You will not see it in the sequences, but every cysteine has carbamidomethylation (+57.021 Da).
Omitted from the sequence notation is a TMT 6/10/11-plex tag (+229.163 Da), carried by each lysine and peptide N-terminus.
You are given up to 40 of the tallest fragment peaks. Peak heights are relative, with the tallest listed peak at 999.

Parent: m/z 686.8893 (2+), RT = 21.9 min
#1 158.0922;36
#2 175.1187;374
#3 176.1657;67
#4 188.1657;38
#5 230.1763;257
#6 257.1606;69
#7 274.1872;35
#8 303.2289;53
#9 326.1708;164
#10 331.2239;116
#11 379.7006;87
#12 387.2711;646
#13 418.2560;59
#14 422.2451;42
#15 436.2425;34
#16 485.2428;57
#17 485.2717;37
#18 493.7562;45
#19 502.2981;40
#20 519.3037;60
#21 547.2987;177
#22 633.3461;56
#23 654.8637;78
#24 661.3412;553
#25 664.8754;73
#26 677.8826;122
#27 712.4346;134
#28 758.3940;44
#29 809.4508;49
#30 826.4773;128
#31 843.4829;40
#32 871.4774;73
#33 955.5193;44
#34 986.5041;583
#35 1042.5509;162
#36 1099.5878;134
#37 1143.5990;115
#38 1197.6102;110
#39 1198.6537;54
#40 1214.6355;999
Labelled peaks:
y1-NH3+: 158.09
y1+: 175.12
y2-NH3+: 257.16
y2+: 274.19
a1+: 303.23
internal-PID: 326.17
b1+: 331.22
y3+: 387.27
b2+: 418.26
y4-NH3+: 485.27
y4+: 502.30
a3+: 519.30
b3+: 547.30
a4+: 633.35
b4+: 661.34
precursor-H2O++: 677.88
y6+: 712.43
b5+: 758.39
y7-NH3+: 809.45
y7+: 826.48
a6+: 843.48
b6+: 871.48
y8+: 955.52
b7+: 986.50
y9+: 1042.55
b8+: 1099.59
b9+: 1198.65
Peptide: TSENPIDLVR, probability 0.99
Monoisotopic mass: 1371.7561 Da | Cleavages seen: 9 of 9 | Protein match: Fructose-bisphosphate aldolase class 1 (fbaB, P0A991) | Location: 264-273 | Species: Escherichia coli | Neutral mass: 1371.764 Da | Cleavage: one end was not made by the enzyme | Residues the ladder does not order: none

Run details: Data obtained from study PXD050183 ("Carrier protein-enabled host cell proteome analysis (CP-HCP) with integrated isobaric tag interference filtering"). The biological material was derived from Escherichia coli. Recorded for this sample: strain: DH5-alpha; material: cell lysate digest; medium: LB broth. The protein sample was treated with trypsin for digestion. Acquired on Orbitrap Fusion with HCD.